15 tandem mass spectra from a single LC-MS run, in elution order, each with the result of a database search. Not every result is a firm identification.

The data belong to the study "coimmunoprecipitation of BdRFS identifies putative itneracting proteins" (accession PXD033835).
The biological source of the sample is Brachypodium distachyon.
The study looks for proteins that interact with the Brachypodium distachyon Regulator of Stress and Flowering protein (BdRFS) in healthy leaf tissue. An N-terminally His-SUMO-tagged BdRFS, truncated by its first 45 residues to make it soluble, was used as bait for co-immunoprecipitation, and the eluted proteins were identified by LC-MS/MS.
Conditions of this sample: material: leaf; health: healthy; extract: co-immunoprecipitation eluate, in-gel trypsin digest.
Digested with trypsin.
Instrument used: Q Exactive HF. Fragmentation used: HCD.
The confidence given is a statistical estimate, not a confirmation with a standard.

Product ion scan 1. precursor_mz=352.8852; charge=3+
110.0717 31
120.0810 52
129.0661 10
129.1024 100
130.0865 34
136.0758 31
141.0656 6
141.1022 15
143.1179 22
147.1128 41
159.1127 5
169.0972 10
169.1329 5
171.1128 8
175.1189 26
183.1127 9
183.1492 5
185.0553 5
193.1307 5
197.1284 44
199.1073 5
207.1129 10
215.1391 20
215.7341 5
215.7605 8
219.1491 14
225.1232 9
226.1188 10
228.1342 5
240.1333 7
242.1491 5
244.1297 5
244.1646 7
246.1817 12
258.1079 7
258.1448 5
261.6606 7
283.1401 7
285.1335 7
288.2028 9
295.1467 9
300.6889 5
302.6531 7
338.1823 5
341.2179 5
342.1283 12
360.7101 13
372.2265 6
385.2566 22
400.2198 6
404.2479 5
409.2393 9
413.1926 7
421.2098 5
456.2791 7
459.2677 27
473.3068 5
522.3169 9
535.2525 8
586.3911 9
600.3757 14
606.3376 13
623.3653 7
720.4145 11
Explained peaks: 147.1128 y1 +K | 246.1817 y2 +V | 473.3068 y4 +QV | 586.3911 y5 +I | 228.1342 b2 +LN | 129.1024 y1-18 | 130.0865 y1-17 | 456.2791 y4-17
Match: LNDKIQVVK
Estimated confidence: 0.90
Molecular formula: C47H85N13O14
Bond coverage: 5 of 8
Taxon: Brachypodium distachyon
Observed mass: 1055.634 Da
Probably co-isolated: ELPPTHPIR, charge 3, m/z 353.87; its peaks: 175.1189 y1 | 288.2028 y2 | 385.2566 y3 | 522.3169 y4 | 623.3653 y5 | 720.4145 y6

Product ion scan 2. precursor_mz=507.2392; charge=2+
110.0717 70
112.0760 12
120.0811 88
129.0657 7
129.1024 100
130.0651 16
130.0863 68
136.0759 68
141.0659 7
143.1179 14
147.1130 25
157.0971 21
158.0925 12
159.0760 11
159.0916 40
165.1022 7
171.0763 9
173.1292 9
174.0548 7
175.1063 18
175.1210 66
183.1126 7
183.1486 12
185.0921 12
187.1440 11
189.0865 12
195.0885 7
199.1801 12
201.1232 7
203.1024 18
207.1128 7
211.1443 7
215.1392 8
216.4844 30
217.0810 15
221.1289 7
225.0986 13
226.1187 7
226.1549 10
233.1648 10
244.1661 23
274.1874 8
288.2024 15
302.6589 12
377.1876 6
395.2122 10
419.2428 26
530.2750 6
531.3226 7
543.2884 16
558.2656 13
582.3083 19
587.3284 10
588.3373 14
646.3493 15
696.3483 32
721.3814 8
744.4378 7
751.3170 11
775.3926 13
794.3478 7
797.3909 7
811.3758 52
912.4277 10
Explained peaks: 175.1210 y1 +R | 288.2024 y2 +I | 419.2428 y3 +M | 582.3083 y4 +Y | 696.3483 y5 +N | 811.3758 y6 +D | 912.4277 y7 +T | 203.1024 b2 +TT | 158.0925 y1-17 | 794.3478 y6-17 | 185.0921 b2-18 | 175.1063 a2 | 136.0759 imm. Y
Match: TTDNYMIR
Estimated confidence: 0.50
Other possibilities: TTDNYMLR (prob. 0.50)
Observed mass: 1012.464 Da

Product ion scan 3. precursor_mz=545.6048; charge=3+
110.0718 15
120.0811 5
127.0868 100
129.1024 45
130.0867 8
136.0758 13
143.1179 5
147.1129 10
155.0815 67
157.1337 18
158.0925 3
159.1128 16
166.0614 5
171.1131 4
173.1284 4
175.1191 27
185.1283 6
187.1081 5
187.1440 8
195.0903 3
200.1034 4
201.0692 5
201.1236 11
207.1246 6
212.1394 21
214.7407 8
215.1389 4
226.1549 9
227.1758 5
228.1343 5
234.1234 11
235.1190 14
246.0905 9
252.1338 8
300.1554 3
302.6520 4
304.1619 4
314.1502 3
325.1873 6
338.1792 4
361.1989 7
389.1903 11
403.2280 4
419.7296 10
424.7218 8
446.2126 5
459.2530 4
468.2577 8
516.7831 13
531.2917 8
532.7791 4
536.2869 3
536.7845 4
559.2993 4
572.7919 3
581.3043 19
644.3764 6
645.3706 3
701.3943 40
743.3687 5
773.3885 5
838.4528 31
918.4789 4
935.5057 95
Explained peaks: 175.1191 y1 +R | 773.3885 y6 | 532.7791 y8(2+) +KY | 581.3043 y9(2+) +P | 246.0905 b2 +MN | 158.0925 y1-17 | 572.7919 y9-17(2+) | 743.3687 y12-18(2+) | 136.0758 imm. Y
Match: MNLDPKYNDQQLR
Estimated confidence: 0.90
Molecular formula: C69H111N21O23S
Bond coverage: 5 of 12
Taxon: Brachypodium distachyon
Observed mass: 1633.793 Da

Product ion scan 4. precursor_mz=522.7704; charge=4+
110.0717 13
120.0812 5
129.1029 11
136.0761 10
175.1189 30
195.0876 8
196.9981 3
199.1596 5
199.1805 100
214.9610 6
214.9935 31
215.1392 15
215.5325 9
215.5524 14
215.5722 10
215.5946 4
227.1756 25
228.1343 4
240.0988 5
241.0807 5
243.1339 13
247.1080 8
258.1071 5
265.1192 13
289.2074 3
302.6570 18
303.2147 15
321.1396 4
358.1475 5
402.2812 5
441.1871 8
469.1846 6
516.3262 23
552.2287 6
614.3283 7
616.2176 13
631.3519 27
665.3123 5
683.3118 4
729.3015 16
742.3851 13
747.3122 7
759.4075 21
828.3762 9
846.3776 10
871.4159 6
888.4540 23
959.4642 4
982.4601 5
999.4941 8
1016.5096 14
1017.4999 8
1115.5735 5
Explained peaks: 175.1189 y1 +R | 303.2147 y2 +K | 402.2812 y3 +V | 516.3262 y4 +N | 631.3519 y5 +D | 759.4075 y6 +Q | 888.4540 y7 +E | 1016.5096 y8 +Q | 1115.5735 y9 +V | 227.1756 b2 +LL | 614.3283 y5-17 | 742.3851 y6-17 | 871.4159 y7-17 | 999.4941 y8-17 | 199.1805 a2 | 195.0876 internal GH | 215.1392 internal LE-28 | 228.1343 internal VQ | 240.0988 internal QE-18 | 243.1339 internal LE | 258.1071 internal QE | 110.0717 imm. H | 136.0761 imm. Y
Match: LLEYGHM[Oxidation]LVQEQDNVKR
Estimated confidence: 0.99
Molecular formula: C90H146N26O29S
Bond coverage: 10 of 16
Taxon: Brachypodium distachyon
Observed mass: 2087.052 Da

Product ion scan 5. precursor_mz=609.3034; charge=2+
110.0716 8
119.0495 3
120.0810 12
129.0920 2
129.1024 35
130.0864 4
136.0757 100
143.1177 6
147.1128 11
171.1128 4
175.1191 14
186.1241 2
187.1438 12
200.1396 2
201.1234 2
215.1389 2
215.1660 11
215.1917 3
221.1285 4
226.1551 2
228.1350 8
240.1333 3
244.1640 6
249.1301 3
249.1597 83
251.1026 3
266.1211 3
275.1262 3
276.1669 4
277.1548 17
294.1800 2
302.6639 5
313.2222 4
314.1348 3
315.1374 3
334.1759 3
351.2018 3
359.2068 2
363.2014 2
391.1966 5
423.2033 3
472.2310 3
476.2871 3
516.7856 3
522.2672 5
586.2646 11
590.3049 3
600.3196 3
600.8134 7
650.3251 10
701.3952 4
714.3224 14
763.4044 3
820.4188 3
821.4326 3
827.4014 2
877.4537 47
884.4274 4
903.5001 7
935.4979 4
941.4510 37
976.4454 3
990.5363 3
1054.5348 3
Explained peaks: 175.1191 y1 +R | 276.1669 y2 +T | 423.2033 y3 +M[Oxidation] | 586.2646 y4 +Y | 714.3224 y5 +Q | 827.4014 y6 +I | 884.4274 y7 +G | 941.4510 y8 +G | 1054.5348 y9 +L | 277.1548 b2 +YL | 334.1759 b3 +G | 391.1966 b4 +G | 522.2672 y4-64 | 650.3251 y5-64 | 763.4044 y6-64 | 877.4537 y8-64 | 990.5363 y9-64 | 249.1597 a2 | 363.2014 a4 | 143.1177 internal LG-28 | 171.1128 internal LG | 228.1350 internal LGG | 136.0757 imm. Y
Match: YLGGIQYM[Oxidation]TR
Estimated confidence: 0.99
Molecular formula: C54H84N14O16S
Bond coverage: 9 of 9
Taxon: Brachypodium distachyon
Observed mass: 1216.592 Da

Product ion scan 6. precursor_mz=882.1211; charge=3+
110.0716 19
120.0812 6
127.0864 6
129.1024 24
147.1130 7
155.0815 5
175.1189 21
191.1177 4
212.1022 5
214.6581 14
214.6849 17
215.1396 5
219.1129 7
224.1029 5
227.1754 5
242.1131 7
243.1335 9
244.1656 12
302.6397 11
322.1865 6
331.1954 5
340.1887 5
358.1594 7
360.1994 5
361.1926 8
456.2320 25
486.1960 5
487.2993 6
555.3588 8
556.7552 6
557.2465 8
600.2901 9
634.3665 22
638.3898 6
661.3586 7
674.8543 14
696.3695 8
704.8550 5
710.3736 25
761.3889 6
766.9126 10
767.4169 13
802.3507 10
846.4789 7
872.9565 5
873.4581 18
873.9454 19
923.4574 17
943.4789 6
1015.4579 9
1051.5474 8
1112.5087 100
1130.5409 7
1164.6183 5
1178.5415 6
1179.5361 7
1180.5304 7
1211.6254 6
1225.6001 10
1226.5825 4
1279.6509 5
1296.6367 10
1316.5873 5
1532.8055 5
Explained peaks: 175.1189 y1 +R | 456.2320 y4 +GHS | 358.1594 y7(2+) +SGD | 802.3507 y8 +S | 1015.4579 y10 +NV | 1112.5087 y11 +P | 556.7552 y11(2+) | 1225.6001 y12 +I | 1296.6367 y13 +A | 943.4789 y18(2+) | 155.0815 b2 +GP | 242.1131 b3 +S | 674.8543 b13(2+) | 710.3736 b14(2+) +A | 1532.8055 b15 +I | 766.9126 b15(2+) | 224.1029 b3-18 | 486.1960 b5-17 | 127.0864 a2 | 212.1022 internal PN | 215.1396 internal LE-28 | 243.1335 internal LE | 322.1865 internal IHA | 340.1887 internal PLE | 110.0716 imm. H | 120.0812 imm. F | 767.4169 b15(2+) M+1
Match: GPSFNAGKPLEIHAIPNVSSGDGHSR
Estimated confidence: 0.90
Molecular formula: C114H178N36O37
Bond coverage: 11 of 25
Taxon: Brachypodium distachyon
Observed mass: 2643.341 Da

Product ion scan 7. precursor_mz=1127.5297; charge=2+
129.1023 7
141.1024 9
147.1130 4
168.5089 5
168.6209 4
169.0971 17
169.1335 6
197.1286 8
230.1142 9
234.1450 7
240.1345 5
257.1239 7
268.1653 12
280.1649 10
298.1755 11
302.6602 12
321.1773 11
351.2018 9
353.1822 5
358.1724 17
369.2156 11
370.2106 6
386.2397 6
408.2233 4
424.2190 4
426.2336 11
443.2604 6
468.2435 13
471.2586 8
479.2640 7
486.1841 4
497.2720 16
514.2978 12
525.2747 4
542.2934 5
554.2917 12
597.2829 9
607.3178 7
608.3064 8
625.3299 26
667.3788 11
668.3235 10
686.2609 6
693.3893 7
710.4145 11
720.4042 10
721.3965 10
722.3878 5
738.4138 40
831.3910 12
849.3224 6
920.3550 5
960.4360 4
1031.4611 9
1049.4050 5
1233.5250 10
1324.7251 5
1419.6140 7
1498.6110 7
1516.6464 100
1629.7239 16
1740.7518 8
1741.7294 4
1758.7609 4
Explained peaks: 147.1130 y1 +K | 234.1450 y2 +S | 321.1773 y3 +S | 468.2435 y4 +F | 597.2829 y5 +E | 668.3235 y6 +A | 831.3910 y7 +Y | 960.4360 y8 +E | 1031.4611 y9 +A | 1233.5250 y11 +SD | 1516.6464 y14 +PGE | 1629.7239 y15 +L | 169.0971 b2 +AP | 268.1653 b3 +V | 369.2156 b4 +T | 497.2720 b5 +Q | 625.3299 b6 +Q | 738.4138 b7 +L | 129.1023 y1-18 | 1740.7518 y16-17 | 351.2018 b4-18 | 479.2640 b5-18 | 607.3178 b6-18 | 608.3064 b6-17 | 720.4042 b7-18 | 721.3965 b7-17 | 141.1024 a2 | 710.4145 a7 | 169.1335 internal PV-28 | 197.1286 internal PV | 230.1142 internal TQ | 257.1239 internal QQ | 280.1649 internal PVT-18 | 298.1755 internal PVT | 358.1724 internal TQQ | 370.2106 internal QQL | 426.2336 internal PVTQ | 471.2586 internal TQQL | 486.1841 internal PGESD | 554.2917 internal PVTQQ | 667.3788 internal PVTQQL
Match: APVTQQLPGESDAEYAEFSSK
Estimated confidence: 0.99
Molecular formula: C98H148N24O37
Bond coverage: 16 of 20
Taxon: Brachypodium distachyon
Observed mass: 2253.045 Da

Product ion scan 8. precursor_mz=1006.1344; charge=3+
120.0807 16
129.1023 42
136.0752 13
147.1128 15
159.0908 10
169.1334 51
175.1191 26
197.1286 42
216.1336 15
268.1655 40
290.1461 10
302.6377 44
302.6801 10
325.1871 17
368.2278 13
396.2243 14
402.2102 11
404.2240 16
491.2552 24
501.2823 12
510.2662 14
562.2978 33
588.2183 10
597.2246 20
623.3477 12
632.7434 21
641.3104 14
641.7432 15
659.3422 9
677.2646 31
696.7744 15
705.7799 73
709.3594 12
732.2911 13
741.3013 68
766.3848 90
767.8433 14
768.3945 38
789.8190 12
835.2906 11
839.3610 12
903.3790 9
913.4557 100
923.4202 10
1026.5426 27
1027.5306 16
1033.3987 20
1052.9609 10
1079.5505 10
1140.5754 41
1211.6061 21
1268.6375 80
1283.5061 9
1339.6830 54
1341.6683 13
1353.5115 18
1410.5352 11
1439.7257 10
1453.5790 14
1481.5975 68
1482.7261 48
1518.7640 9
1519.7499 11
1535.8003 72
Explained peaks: 175.1191 y1 +R | 404.2240 y4 +GTA | 491.2552 y5 +S | 562.2978 y6 +A | 709.3594 y7 +F | 766.3848 y8 +G | 913.4557 y9 +F | 1026.5426 y10 +L | 1140.5754 y11 +N | 1211.6061 y12 +A | 1268.6375 y13 +G | 1339.6830 y14 +A | 1535.8003 y16 +PV | 768.3945 y16(2+) | 835.2906 b8 | 641.7432 b13(2+) | 1353.5115 b14 +A | 677.2646 b14(2+) | 1410.5352 b15 +G | 705.7799 b15(2+) | 1481.5975 b16 +A | 741.3013 b16(2+) | 789.8190 b17(2+) +P | 839.3610 b18(2+) +V | 903.3790 b20(2+) +AG | 1518.7640 y16-17 | 597.2246 b12-18(2+) | 632.7434 b13-18(2+) | 696.7744 b15-18(2+) | 732.2911 b16-18(2+) | 169.1334 internal PV-28 | 197.1286 internal PV | 268.1655 internal APV | 325.1871 internal GAPV | 396.2243 internal PVAGA | 510.2662 internal PVAGAN | 120.0807 imm. F
Match: DDDGHGTHTSSTAAGAPVAGANLFGFASGTAR
Estimated confidence: 0.99
Molecular formula: C126H190N40O47
Bond coverage: 18 of 31
Taxon: Brachypodium distachyon
Observed mass: 3015.381 Da

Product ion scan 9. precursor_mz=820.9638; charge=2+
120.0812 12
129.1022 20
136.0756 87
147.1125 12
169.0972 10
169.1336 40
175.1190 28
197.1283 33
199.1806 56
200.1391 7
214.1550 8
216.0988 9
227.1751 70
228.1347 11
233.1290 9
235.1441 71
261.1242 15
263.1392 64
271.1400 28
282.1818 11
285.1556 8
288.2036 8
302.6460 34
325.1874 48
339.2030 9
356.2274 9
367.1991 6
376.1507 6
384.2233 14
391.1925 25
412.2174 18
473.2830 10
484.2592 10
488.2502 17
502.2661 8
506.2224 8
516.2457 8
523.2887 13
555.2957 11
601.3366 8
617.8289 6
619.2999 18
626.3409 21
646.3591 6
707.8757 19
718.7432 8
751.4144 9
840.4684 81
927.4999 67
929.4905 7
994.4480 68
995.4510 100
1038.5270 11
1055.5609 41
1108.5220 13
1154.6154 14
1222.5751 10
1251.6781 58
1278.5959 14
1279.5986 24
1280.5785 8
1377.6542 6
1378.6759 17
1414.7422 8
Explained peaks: 175.1190 y1 +R | 288.2036 y2 +L | 473.2830 y4 +AN | 840.4684 y8 | 927.4999 y9 +S | 1055.5609 y10 +Q | 1251.6781 y12 +PV | 626.3409 y12(2+) | 1414.7422 y13 +Y | 707.8757 y13(2+) | 227.1751 b2 +LI | 1038.5270 y10-17 | 617.8289 y12-17(2+) | 199.1806 a2 | 271.1400 internal GNV | 285.1556 internal NVA | 325.1874 internal PVQ | 412.2174 internal PVQS | 488.2502 internal YPVQ | 136.0756 imm. Y
Match: LIYPVQSPGNVANLR
Estimated confidence: 0.99
Molecular formula: C74H121N21O21
Bond coverage: 8 of 14
Taxon: Brachypodium distachyon
Observed mass: 1639.913 Da
Probably co-isolated: VYVGNLPYDIDSER, charge 2, m/z 820.41; its peaks: 263.1392 b2 | 391.1925 y3 | 506.2224 y4 | 619.2999 y5 | 646.3591 b6 | 994.4480 y8 | 1278.5959 y11

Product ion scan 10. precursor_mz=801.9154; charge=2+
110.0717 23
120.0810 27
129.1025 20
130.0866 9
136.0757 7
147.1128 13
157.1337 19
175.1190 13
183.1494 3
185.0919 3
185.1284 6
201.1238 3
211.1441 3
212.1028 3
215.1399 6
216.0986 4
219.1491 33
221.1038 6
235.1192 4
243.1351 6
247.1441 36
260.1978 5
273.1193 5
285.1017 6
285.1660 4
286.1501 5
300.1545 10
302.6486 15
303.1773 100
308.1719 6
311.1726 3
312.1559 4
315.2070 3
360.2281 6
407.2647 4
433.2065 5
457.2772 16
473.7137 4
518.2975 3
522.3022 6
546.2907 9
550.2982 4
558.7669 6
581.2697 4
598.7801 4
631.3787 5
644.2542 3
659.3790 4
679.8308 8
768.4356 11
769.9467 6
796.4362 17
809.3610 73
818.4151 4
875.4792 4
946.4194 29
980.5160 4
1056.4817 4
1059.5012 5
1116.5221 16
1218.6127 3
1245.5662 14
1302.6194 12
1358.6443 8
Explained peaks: 147.1128 y1 +K | 260.1978 y2 +L | 407.2647 y3 +F | 285.1017 b2 +M[Oxidation]H | 598.7801 b10(2+) | 129.1025 y1-18 | 130.0866 y1-17 | 221.1038 b2-64 | 110.0717 imm. H | 120.0810 imm. F
Match: M[Oxidation]HANHFLITDFLK
Estimated confidence: 0.90
Molecular formula: C74H111N19O19S
Bond coverage: 4 of 12
Observed mass: 1601.816 Da

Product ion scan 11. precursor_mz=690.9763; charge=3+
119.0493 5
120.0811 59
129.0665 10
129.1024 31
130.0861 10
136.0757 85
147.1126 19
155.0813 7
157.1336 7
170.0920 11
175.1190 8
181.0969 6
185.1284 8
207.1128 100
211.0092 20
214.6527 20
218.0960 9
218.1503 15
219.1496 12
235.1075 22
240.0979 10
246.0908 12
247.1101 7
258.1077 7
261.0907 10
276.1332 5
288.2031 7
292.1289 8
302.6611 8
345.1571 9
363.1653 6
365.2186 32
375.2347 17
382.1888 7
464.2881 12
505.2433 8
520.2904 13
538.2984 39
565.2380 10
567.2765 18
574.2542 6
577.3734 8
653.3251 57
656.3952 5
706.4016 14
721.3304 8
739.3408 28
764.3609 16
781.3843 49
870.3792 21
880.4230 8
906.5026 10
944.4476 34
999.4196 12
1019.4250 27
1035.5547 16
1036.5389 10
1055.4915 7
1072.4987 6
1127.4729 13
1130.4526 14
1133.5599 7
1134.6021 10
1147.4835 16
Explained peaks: 288.2031 y2 +RL | 375.2347 y3 +S | 538.2984 y4 +Y | 653.3251 y5 +D | 781.3843 y6 +Q | 944.4476 y7 +Y | 1072.4987 y8 +Q | 505.2433 b4 | 739.3408 b6 +SF | 870.3792 b7 +M | 999.4196 b8 +E | 1127.4729 b9 +Q | 520.2904 y4-18 | 764.3609 y6-17 | 382.1888 y6-18(2+) | 721.3304 b6-18 | 207.1128 internal SF-28 | 235.1075 internal SF | 240.0979 internal EQ-18 | 258.1077 internal EQ | 261.0907 internal ME | 292.1289 internal QY | 120.0811 imm. F | 136.0757 imm. Y
Match: KFNDSFMEQYQDYSRL
Estimated confidence: 0.90
Molecular formula: C92H131N23O30S
Bond coverage: 10 of 15
Taxon: Brachypodium distachyon
Observed mass: 2069.907 Da

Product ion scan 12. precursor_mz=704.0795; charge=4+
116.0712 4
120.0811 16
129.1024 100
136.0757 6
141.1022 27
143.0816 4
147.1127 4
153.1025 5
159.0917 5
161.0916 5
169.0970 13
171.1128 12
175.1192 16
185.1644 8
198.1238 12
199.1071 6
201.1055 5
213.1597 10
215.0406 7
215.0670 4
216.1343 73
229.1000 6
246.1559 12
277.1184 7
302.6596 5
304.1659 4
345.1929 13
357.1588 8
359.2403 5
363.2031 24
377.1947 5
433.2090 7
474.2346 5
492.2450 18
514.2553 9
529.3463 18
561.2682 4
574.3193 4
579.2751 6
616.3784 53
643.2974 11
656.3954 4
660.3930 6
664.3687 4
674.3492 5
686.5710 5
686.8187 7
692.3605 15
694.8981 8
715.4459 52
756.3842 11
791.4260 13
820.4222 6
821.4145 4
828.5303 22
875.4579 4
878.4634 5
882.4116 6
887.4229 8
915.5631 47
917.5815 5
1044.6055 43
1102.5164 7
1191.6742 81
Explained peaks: 175.1192 y1 +R | 246.1559 y2 +A | 377.1947 y3 +M | 514.2553 y4 +H | 643.2974 y5 +E | 756.3842 y6 +L | 887.4229 y7 +M | 1102.5164 y9 +SQ | 882.4116 y23(3+) | 169.0970 b2 +AP | 141.1022 a2 | 120.0811 imm. F
Match: APPMQFSGKFDAGFTESQMLEHMAR
Estimated confidence: 0.90
Molecular formula: C123H185N33O37S3
Bond coverage: 9 of 24
Taxon: Brachypodium distachyon
Observed mass: 2812.289 Da
Probably co-isolated: SKFESLVSGLIAR, charge 2, m/z 703.90; its peaks: 216.1343 b2 | 359.2403 y3 | 363.2031 b3 | 492.2450 b4 | 529.3463 y5 | 579.2751 b5 | 616.3784 y6 | 692.3605 b6 | 715.4459 y7 | 791.4260 b7 | 828.5303 y8 | 878.4634 b8 | 915.5631 y9 | 1044.6055 y10 | 1191.6742 y11

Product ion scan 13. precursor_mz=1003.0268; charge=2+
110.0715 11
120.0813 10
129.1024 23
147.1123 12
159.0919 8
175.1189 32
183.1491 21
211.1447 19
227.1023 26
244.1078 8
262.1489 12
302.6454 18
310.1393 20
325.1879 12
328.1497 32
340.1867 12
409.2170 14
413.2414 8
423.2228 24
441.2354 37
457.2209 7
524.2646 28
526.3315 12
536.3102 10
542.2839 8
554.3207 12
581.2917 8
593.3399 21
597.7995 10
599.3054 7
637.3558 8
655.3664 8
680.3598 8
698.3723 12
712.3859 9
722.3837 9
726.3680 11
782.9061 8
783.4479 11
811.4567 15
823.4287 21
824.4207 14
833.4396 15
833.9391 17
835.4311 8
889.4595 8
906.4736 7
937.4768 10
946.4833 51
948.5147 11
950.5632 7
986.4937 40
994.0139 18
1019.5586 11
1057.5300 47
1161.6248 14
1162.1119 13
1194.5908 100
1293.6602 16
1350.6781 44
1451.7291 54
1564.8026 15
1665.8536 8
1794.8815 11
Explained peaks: 175.1189 y1 +R | 262.1489 y2 +S | 409.2170 y3 +F | 593.3399 y5 +AL | 722.3837 y6 +E | 823.4287 y7 +T | 986.4937 y8 +Y | 1057.5300 y9 +A | 1194.5908 y10 +H | 597.7995 y10(2+) | 1293.6602 y11 +V | 1350.6781 y12 +G | 1451.7291 y13 +T | 726.3680 y13(2+) | 1564.8026 y14 +L | 782.9061 y14(2+) | 1665.8536 y15 +T | 833.4396 y15(2+) | 946.4833 y17(2+) +PE | 211.1447 b2 +IP | 340.1867 b3 +E | 441.2354 b4 +T | 554.3207 b5 +L | 655.3664 b6 +T | 712.3859 b7 +G | 811.4567 b8 +V | 948.5147 b9 +H | 1019.5586 b10 +A | 824.4207 y15-18(2+) | 937.4768 y17-18(2+) | 423.2228 b4-18 | 536.3102 b5-18 | 637.3558 b6-18 | 183.1491 a2 | 413.2414 a4 | 994.0139 precursor-18(2+) | 227.1023 internal PE | 310.1393 internal PET-18 | 328.1497 internal PET | 542.2839 internal PETLT | 599.3054 internal PETLTG | 110.0715 imm. H | 120.0813 imm. F | 833.9391 y15(2+) M+1
Match: IPETLTGVHAYTEALFSR
Estimated confidence: 0.99
Molecular formula: C91H141N23O28
Bond coverage: 16 of 17
Taxon: Brachypodium distachyon
Observed mass: 2004.039 Da

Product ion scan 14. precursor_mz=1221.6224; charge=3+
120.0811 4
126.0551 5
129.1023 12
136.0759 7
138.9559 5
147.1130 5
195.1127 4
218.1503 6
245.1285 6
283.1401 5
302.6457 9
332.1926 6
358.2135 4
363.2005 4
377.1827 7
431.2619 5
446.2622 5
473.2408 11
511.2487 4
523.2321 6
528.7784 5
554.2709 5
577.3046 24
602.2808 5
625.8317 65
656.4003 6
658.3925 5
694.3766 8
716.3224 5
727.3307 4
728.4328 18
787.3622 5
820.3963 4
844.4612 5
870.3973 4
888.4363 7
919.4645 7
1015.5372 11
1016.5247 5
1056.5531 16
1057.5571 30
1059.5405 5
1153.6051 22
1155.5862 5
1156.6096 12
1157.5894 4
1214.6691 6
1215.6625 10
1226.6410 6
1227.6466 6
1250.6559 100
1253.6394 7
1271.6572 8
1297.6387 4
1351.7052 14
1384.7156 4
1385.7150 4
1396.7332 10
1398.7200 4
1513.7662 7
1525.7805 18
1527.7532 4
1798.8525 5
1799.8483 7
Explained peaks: 147.1130 y1 +K | 218.1503 y2 +A | 332.1926 y3 +N | 431.2619 y4 +V | 728.4328 y7 +PSI | 1056.5531 y10 +PAC[Carbamidomethyl] | 528.7784 y10(2+) | 1153.6051 y11 +P | 577.3046 y11(2+) | 1250.6559 y12 +P | 625.8317 y12(2+) | 1351.7052 y13 +T | 658.3925 b6 | 1015.5372 b9 +WGN | 1226.6410 b11 +PN | 1396.7332 b13 +AV | 1525.7805 b14 +E | 129.1023 y1-18 | 195.1127 internal PP | 245.1285 internal PF | 283.1401 internal PNA | 358.2135 internal PFL | 363.2005 internal PPPA | 473.2408 internal VEPF | 511.2487 internal PNAVE | 523.2321 internal PPPAC[Carbamidomethyl] | 554.2709 internal PVWGN | 602.2808 internal PFLDE | 716.3224 internal PFLDEN | 120.0811 imm. F | 136.0759 imm. Y | 1227.6466 b11 M+1
Match: IKGYPVWGNPNAVEPFLDENATPPPAC[Carbamidomethyl]PSIVNAK
Estimated confidence: 0.90
Molecular formula: C167H252N42O49S
Bond coverage: 14 of 33
Taxon: Brachypodium distachyon
Observed mass: 3661.845 Da

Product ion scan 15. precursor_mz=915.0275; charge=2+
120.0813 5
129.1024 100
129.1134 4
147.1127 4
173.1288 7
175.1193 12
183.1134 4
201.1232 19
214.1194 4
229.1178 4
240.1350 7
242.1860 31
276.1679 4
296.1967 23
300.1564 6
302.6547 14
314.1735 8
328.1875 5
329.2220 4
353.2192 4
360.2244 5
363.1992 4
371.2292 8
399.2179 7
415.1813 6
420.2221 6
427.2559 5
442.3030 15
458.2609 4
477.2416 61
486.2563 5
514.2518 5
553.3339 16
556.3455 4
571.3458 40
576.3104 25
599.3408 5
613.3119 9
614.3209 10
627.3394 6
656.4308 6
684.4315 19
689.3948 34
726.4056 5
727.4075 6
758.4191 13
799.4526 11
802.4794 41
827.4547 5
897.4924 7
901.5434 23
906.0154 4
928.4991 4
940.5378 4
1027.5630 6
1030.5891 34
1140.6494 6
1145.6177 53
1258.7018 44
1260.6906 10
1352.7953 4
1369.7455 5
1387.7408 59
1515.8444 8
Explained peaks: 175.1193 y1 +R | 276.1679 y2 +T | 363.1992 y3 +S | 420.2221 y4 +G | 477.2416 y5 +G | 576.3104 y6 +V | 689.3948 y7 +L | 802.4794 y8 +I | 901.5434 y9 +V | 1030.5891 y10 +E | 1145.6177 y11 +D | 1258.7018 y12 +I | 1387.7408 y13 +E | 1515.8444 y14 +K | 758.4191 y14(2+) | 201.1232 b2 +LS | 442.3030 b4 +LK | 571.3458 b5 +E | 684.4315 b6 +I | 799.4526 b7 +D | 928.4991 b8 +E | 1027.5630 b9 +V | 1140.6494 b10 +I | 1352.7953 b12 +LV | 1369.7455 y13-18 | 183.1134 b2-18 | 296.1967 b3-18 | 553.3339 b5-18 | 173.1288 a2 | 656.4308 a6 | 906.0154 precursor-18(2+) | 214.1194 internal VGG | 229.1178 internal ID | 242.1860 internal LK | 353.2192 internal LKE-18 | 371.2292 internal LKE | 458.2609 internal SLKE | 486.2563 internal KEID | 129.1134 imm. R
Match: LSLKEIDEVILVGGSTR
Estimated confidence: 0.99
Molecular formula: C80H141N21O27
Bond coverage: 15 of 16
Taxon: Brachypodium distachyon
Observed mass: 1828.040 Da